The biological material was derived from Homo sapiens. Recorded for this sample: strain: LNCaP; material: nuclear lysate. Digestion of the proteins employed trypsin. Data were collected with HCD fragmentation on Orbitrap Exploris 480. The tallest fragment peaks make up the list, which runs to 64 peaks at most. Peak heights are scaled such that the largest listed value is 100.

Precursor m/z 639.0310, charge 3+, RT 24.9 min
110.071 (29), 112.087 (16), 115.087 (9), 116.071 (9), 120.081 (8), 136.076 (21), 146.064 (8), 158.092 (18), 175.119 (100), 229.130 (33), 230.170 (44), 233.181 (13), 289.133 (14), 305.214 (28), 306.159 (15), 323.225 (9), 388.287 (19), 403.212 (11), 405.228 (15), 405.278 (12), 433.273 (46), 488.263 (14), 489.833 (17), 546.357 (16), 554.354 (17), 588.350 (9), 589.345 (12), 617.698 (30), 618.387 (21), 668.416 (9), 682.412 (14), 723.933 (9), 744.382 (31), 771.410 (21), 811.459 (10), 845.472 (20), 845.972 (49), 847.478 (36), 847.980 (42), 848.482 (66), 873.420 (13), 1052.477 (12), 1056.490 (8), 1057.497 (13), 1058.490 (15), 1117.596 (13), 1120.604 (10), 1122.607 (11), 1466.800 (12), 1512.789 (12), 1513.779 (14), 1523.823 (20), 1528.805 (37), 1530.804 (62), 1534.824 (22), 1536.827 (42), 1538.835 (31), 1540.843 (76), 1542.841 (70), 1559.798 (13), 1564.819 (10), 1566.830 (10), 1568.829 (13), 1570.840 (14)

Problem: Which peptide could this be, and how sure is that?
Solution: [TMTpro]-QLK[TMTpro]EQQM[Oxidation]VMR
Assignment confidence: almost certain, 99%

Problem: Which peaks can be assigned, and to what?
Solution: 112.087 Imm-R-NH3, 158.092 y1-NH3, 175.119 y1, 289.133 y2-NH3, 305.214 tag ion, 306.159 y2, 405.228 y3, 405.278 a1, 433.273 b1, 488.263 y4-CH4SO, 489.833 b3^2, 546.357 b2, 554.354 b4^2, 617.698 precursor-CH4SO^3, 618.387 b5^2, 682.412 b6^2, 744.382 y6-CH4SO, 873.420 y7-CH4SO

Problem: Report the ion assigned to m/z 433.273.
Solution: That's b1 at m/z 433.273, in other words the first residue (Q), charge 1+.